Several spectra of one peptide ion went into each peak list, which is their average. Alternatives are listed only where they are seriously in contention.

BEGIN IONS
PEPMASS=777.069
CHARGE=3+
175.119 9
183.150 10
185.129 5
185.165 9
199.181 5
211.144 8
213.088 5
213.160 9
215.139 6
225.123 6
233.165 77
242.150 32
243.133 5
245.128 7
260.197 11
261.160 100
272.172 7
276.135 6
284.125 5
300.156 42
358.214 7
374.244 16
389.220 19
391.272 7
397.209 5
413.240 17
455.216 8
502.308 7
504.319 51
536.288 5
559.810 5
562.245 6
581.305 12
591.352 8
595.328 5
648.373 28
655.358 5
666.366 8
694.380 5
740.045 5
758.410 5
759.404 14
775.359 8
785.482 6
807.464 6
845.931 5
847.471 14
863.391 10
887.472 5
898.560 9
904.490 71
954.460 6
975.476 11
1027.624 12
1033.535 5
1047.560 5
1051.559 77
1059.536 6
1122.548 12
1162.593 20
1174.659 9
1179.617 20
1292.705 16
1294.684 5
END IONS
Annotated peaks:
175.12,y1
284.13,b3
397.21,b4
562.25,y4
694.38,b7
775.36,y6
807.46,b8
975.48,y8
1122.55,y9
First choice: APDIPSILVETAFISNVEEER (fairly confident)
PTMs: none
Theoretical neutral mass: 2328.1849 Da
Explained intensity: 7%
Stretches of unproven order: A1-D3, P5-I7, V9-A12, I14-S15, N16-V17

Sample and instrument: Sample from Escherichia coli. Ions fragmented via HCD.